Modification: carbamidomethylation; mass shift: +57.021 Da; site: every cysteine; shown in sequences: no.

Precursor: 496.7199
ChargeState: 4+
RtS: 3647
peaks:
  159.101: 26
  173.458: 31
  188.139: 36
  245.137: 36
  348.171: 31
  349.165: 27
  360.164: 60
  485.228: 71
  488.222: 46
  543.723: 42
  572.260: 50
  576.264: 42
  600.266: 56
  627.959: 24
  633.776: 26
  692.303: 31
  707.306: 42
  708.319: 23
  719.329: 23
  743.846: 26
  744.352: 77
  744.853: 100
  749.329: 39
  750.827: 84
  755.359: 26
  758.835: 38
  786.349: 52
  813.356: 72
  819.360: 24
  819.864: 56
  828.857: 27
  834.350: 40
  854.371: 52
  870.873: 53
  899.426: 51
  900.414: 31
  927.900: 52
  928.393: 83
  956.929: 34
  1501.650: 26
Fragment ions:
245.137,z3 +GGK
360.164,z4 +D
488.222,z5 +Q
786.349,z8 +SPN
899.426,z9 +L
576.264,z11^2 +DH
633.776,z12^2 +D
707.306,z13^2 +F
750.827,z14^2 +S
819.360,z15^2 +H
188.139,c2 +LG
348.171,c3 +C
485.228,c4 +H
572.260,c5 +S
719.329,c6 +F
834.350,c7 +D
543.723,c9^2 +DH
600.266,c10^2 +L
692.303,c12^2 +SP
749.329,c13^2 +N
813.356,c14^2 +Q
870.873,c15^2 +D
927.900,c17^2 +GG
1501.650,z14+1
Best match: LGCHSFDDHLSPNQDGGK [confident, 99%]
PTMs: only the fixed ones | Elemental formula: C82H122N26O30S | Share of listed intensity explained: 61% | Backbone bonds with an ion: 13 of 17 | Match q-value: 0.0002 | From protein: Protein unc-80 homolog (Unc80, Q8BLN6) | Position in protein: 1154-1171 | Precursor neutral mass: 1982.850 Da

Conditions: Organism(s): Mus musculus. Sample conditions: run type: fraction series; strain: C57BL/6; material: hippocampus; extract: synaptosome fraction; treatment: DSSO cross-linking; fraction: SCX fraction 19. Digestion of the proteins employed trypsin. Spectra were acquired by ETD fragmentation; the instrument was LTQ Orbitrap Elite.